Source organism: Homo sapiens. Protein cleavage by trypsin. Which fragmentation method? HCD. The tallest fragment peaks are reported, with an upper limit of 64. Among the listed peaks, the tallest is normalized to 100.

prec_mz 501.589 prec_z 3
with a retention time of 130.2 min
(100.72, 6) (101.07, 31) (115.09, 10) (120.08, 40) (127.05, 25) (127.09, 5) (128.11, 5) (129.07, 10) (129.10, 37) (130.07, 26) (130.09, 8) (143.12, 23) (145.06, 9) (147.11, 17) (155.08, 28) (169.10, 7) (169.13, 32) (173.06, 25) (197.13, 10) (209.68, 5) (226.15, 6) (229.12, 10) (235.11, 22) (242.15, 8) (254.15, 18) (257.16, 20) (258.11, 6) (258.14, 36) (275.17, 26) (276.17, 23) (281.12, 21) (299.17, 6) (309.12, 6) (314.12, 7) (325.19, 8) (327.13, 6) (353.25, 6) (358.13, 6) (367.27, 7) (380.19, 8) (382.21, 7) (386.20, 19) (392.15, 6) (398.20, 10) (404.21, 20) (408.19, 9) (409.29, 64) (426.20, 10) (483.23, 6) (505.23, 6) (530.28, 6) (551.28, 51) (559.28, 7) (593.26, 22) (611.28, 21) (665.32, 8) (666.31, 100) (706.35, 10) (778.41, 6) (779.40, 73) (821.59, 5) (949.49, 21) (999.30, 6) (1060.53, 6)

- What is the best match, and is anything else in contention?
  GDGPVQGIIN[Deamidated]FEQK - 0.99

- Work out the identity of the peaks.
  101.07 is Imm-Q, 120.08 is Imm-F, 127.09 is int GP-CO, 129.10 is y1-H2O, 130.09 is y1-NH3, 145.06 is a2, 147.11 is y1, 155.08 is int GP, 169.13 is int PV-CO, 173.06 is b2, 197.13 is int PV, 229.12 is int IN[Deamidated], 254.15 is int GPV, 257.16 is y2-H2O, 258.14 is y2-NH3, 275.17 is y2, 299.17 is int QGI, 309.12 is b4-H2O, 325.19 is int PVQ, 327.13 is b4, 382.21 is int GPVQ, 386.20 is y3-H2O, 392.15 is int N[Deamidated]FE, 404.21 is y3, 408.19 is b5-H2O, 426.20 is b5, 505.23 is int IN[Deamidated]FE, 530.28 is y9-H2O++, 551.28 is y4, 593.26 is b7-H2O, 611.28 is b7, 666.31 is y5, 706.35 is b8-H2O, 779.40 is y6, 949.49 is y8, 1060.53 is y9-NH3